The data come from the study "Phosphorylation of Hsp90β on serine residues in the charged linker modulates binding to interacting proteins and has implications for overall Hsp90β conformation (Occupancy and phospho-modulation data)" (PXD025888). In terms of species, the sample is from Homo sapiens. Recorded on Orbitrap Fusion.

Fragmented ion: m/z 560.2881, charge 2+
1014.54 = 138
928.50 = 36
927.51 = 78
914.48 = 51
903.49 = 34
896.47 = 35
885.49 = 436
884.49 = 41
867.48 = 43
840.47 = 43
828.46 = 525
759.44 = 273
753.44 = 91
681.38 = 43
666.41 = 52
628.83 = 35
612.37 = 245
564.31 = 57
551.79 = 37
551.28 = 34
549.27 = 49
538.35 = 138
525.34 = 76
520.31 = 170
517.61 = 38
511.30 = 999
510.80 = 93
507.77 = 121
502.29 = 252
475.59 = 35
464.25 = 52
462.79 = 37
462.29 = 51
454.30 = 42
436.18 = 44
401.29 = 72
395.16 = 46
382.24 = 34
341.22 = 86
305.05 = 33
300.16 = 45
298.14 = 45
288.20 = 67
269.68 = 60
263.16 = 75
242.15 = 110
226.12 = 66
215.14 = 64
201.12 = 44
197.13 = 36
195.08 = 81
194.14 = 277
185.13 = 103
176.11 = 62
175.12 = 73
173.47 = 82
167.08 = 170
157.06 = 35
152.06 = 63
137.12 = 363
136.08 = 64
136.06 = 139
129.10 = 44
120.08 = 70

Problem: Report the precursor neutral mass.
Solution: From (m/z − 1.00728) × 2 we get 1118.562 Da.

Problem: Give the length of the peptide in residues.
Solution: A total of 10 residues.

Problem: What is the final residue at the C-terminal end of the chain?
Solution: R (arginine).

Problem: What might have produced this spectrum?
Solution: K(+8)GS(ph)FSALVGR(+10)
Chance of being right: 99%

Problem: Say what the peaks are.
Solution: 120.08 imm(F), 185.13 y1, 194.14 b2, 242.15 y2, 263.16 b3-H3PO4, 341.22 y3, 454.30 y4, 511.30 prec-H3PO4(2+), 525.34 y5, 612.37 y6, 681.38 b7-H3PO4, 759.44 y7, 828.46 y8-H3PO4, 885.49 y9-H3PO4